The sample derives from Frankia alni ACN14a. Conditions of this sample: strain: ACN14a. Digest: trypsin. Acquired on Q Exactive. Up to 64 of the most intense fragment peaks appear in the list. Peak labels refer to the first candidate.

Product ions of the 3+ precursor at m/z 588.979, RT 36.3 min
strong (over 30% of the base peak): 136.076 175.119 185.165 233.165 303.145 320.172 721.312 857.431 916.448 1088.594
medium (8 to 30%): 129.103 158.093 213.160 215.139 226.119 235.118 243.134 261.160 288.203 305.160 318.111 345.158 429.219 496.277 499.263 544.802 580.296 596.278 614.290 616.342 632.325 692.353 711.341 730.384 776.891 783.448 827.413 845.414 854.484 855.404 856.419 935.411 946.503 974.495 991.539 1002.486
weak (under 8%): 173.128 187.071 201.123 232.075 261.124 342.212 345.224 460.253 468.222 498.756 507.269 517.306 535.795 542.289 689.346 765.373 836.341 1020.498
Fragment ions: 158.09 [y1-NH3], 175.12 [y1], 185.17 [a2], 213.16 [b2], 288.20 [y2], 318.11 [internal-DAM], 496.28 [y9 2+], 535.80 [y10-H2O 2+], 544.80 [y10 2+], 776.89 [y14 2+], 783.45 [y7], 854.48 [y8], 991.54 [y9], 1088.59 [y10]
Sequence: IVDAMFPHAGTHTVLR [90%]
Mods: none
Chemical formula: C79H125N23O21S
Monoisotopic mass: 1763.9141 Da
Matched intensity: 27%
Backbone bonds with an ion: 7 of 15
Source protein: Trehalase (FRAAL4527, Q0RH64)
Residues: 87-102